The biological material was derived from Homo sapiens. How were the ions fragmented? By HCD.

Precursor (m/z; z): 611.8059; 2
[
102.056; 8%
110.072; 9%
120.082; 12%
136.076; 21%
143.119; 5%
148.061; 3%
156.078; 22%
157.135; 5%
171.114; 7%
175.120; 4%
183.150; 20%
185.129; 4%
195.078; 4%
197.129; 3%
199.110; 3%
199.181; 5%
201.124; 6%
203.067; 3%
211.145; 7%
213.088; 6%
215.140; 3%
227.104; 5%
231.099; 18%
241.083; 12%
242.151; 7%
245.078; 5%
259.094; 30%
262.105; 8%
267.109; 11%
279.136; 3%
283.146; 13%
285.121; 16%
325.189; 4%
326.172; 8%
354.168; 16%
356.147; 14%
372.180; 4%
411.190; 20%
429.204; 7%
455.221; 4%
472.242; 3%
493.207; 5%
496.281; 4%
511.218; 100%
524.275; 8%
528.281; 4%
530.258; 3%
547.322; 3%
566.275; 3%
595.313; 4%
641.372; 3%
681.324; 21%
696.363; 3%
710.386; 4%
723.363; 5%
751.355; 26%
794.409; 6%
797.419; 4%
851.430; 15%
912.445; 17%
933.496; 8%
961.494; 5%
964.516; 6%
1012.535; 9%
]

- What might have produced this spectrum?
  EELGLAVPEEH (confidence 99%)

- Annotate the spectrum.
  156.078 is y1 | 285.121 is y2 | 511.218 is y4 | 681.324 is y6 | 794.409 is y7 | 851.430 is y8 | 964.516 is y9 | 259.094 is b2 | 372.180 is b3 | 429.204 is b4 | 267.109 is y2-H2O | 493.207 is y4-H2O | 241.083 is b2-H2O | 354.168 is b3-H2O | 411.190 is b4-H2O | 524.275 is b5-H2O | 595.313 is b6-H2O | 102.056 is a1 | 231.099 is a2 | 143.119 is LG-CO internal | 157.135 is LA-CO internal | 171.114 is LG internal | 185.129 is LA internal | 197.129 is VP internal | 199.110 is PE-CO internal | 227.104 is PE internal | 242.151 is GLA internal | 326.172 is VPE internal | 356.147 is PEE internal | 110.072 is immonium H

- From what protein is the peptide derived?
  Mitochondrial coenzyme A diphosphatase NUDT8 (NUDT8, Q8WV74), residues 88 to 98.

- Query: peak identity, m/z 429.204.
  m/z 429.204: b4, the first 4 residues (EELG), charge 1+.